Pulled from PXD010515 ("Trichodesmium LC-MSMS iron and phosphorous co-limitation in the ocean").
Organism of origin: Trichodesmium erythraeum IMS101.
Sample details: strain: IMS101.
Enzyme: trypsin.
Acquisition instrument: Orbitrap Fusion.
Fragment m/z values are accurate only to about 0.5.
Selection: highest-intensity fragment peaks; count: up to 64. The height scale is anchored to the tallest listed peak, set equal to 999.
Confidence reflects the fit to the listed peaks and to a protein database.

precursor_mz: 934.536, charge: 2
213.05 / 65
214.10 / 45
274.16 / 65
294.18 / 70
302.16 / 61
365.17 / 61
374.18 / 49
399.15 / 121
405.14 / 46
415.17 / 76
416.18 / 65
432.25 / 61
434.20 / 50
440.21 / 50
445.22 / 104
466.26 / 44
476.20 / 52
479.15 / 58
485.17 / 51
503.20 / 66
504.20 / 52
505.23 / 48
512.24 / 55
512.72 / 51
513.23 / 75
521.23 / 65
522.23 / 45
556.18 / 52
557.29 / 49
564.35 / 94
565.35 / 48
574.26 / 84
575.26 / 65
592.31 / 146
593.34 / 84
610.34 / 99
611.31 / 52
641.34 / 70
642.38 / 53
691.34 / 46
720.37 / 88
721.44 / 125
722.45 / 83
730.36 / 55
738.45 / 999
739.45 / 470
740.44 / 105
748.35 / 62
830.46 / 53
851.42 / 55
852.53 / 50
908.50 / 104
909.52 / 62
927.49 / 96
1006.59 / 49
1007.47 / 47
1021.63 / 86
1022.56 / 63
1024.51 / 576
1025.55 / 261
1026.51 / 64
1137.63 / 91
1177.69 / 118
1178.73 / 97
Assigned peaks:
| m/z | ion |
|---|---|
| 374.18 | y3 +NLK |
| 445.22 | y4 +A |
| 641.34 | y6 +PV |
| 738.45 | y7 +P |
| 851.42 | y8 +L |
| 908.50 | y9 +G |
| 1021.63 | y10 +L |
| 1177.69 | y12 +GV |
| 521.23 | b6 |
| 592.31 | b7 +A |
| 691.34 | b8 +V |
| 748.35 | b9 +G |
| 721.44 | y7-NH3 |
| 432.25 | b5-H2O |
| 503.20 | b6-H2O |
| 574.26 | b7-H2O |
| 730.36 | b9-H2O |
| 564.35 | a7 |
| 720.37 | a9 or y7-H2O |
| 739.45 | y7+i |
| 909.52 | y9+i |
| 1022.56 | y10+i |
| 1178.73 | y12+i |
Peptide call: SSGFAAAVGVLGLPPVANLK
Certainty: 0.99
Bonds covered: 11 of 19
Species: Trichodesmium erythraeum
Precursor neutral mass: 1867.057 Da